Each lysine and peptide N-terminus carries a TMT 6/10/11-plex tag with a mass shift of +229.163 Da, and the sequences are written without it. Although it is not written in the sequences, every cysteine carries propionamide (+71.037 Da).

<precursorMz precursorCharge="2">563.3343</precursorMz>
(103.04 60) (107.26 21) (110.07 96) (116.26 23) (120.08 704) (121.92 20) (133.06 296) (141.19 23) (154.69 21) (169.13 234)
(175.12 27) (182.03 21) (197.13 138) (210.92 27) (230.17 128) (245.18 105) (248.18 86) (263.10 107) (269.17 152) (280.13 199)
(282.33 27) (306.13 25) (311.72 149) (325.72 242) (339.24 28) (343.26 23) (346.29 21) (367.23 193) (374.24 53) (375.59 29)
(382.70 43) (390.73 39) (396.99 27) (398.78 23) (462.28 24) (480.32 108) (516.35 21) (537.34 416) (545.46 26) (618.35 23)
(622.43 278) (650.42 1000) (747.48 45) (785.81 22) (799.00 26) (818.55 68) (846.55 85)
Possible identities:
  HLGLPVFN - 0.99
Modified residues: only the fixed ones
Monoisotopic mass: 1124.6545 Da
Mass error: -0.4 ppm
Bond coverage: 7 of 7
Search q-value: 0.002
From protein: Succinate--CoA ligase [ADP/GDP-forming] subunit alpha, mitochondrial (Suclg1, Q9WUM5)
Measured neutral mass: 1124.654 Da
Fragment assignments:
| m/z | ion |
|---|---|
| 133.06 | y1+ |
| 280.13 | y2+ |
| 367.23 | b1+ |
| 480.32 | b2+ |
| 537.34 | b3+ |
| 650.42 | b4+ |
| 325.72 | b4++ |
| 747.48 | b5+ |
| 374.24 | b5++ |
| 846.55 | b6+ |
| 263.10 | y2-NH3+ |
| 622.43 | a4+ |
| 818.55 | a6+ |
| 169.13 | PV-CO internal |
| 197.13 | PV internal |
| 110.07 | H immonium |
| 120.08 | F immonium |
| 230.17 | intact tag |

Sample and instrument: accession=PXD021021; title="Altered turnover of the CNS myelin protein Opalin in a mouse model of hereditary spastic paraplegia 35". The material is from Mus musculus. Experimental condition: material: brain myelin; mixed conditions: wild type and FA2H knockout at 6, 13 and 17 months. Proteins were digested with trypsin. The mass spectrometer used for acquisition was LTQ Orbitrap Velos. The peak lists were processed by MaxQuant, which moves fragments of known charge to their 1+ m/z.